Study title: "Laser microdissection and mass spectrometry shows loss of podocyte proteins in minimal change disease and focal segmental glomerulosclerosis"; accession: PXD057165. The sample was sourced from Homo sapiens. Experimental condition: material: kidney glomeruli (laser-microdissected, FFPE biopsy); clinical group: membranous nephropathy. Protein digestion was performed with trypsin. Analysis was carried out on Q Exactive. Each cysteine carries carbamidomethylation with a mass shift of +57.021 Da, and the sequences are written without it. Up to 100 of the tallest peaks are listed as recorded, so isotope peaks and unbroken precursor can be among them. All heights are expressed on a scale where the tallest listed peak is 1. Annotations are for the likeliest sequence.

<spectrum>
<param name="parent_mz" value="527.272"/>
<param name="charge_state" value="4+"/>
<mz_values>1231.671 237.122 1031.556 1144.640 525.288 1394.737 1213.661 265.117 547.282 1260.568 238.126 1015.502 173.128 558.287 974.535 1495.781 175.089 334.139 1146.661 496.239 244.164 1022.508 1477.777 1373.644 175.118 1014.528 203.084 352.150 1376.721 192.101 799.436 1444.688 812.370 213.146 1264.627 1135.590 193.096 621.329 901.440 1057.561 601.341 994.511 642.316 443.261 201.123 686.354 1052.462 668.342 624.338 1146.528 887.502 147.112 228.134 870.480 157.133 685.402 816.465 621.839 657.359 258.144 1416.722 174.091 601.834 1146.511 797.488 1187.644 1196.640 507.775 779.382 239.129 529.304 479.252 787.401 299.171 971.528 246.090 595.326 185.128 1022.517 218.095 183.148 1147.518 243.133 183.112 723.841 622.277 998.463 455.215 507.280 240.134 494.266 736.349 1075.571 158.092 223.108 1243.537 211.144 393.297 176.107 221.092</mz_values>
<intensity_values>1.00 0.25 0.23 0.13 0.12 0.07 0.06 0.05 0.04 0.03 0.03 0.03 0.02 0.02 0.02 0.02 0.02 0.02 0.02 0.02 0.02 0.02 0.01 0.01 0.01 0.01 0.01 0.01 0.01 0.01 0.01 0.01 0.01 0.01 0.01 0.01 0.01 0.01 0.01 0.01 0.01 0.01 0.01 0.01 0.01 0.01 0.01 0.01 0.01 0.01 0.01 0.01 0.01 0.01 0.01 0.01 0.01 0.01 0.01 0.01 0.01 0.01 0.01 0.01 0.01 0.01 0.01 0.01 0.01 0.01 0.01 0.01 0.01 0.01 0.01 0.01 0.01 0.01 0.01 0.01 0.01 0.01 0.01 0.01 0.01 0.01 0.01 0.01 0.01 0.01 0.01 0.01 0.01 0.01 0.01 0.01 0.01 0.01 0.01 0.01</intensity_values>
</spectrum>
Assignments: 147.112 [y1+], 244.164 [y2+], 443.261 [y4+], 455.215 [b8++], 558.287 [y5+], 657.359 [y6+], 668.342 [b12++], 812.370 [b7+], 901.440 [y16-H2O++], 994.511 [a9+], 1022.508 [b9+], 1135.590 [b10+], 1264.627 [b11+]
Ranked matches:
1. TKGECHVPILEANVDAQPK: probable, 90%
Formula: C90H148N26O30S
Calculated monoisotopic mass: 2105.0575 Da
Intensity explained: 5%
Protein match: Complement factor H-related protein 5 (CFHR5, Q9BXR6)
Protein positions: 143-161
Residues whose order the peaks leave open: T1-V7, A16-Q17